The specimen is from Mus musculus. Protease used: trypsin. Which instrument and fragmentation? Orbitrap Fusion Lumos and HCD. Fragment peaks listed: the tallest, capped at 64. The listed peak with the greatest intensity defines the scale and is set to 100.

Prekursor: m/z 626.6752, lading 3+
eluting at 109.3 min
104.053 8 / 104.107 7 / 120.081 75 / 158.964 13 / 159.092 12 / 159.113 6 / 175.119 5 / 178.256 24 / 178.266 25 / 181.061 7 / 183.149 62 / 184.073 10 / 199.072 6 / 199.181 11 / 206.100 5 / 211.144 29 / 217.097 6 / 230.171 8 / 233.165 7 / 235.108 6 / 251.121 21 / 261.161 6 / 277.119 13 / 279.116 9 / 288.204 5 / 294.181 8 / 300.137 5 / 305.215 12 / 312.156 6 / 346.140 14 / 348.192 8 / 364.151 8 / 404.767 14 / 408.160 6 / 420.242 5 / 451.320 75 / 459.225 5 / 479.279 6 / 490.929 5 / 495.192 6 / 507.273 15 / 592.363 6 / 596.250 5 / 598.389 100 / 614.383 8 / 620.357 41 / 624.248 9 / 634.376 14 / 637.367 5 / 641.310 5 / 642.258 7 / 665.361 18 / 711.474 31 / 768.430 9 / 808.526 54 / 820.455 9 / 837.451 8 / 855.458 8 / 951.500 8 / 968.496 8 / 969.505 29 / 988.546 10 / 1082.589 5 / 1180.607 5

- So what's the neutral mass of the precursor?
  Result 1877.004 Da; calc: (m/z − 1.00728) × 3.

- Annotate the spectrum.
  - y1+ +K(tmtpro), 451.320
- y2+ +F, 598.389
- y3+ +L, 711.474
- y4+ +P, 808.526
- y4++, 404.767
- b2+ +MF, 279.116
- b3+ +E, 408.160
- b4+ +S, 495.192
- b5+ +F, 642.258
- b5-H2O+, 624.248
- a2+, 251.121
- internal PL-CO, 183.149
- internal PL, 211.144
- internal SF-H2O, 217.097
- internal FI-CO, 233.165
- internal SF, 235.108
- internal FI, 261.161
- internal FE, 277.119
- internal FES-H2O, 346.140
- internal SFI, 348.192
- internal FES, 364.151
- imm. M, 104.053
- imm. F, 120.081
- intact tag, 305.215

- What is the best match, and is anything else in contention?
  MFESFIESVPLFK(tmtpro)
ID confidence: 99%

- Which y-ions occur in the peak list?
  y1, y2, y3 and y4.

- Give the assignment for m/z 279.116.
  Peak at m/z 279.116, assigned b2+: the first 2 residues (MF), charge 1+.

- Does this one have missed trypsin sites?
  None were missed.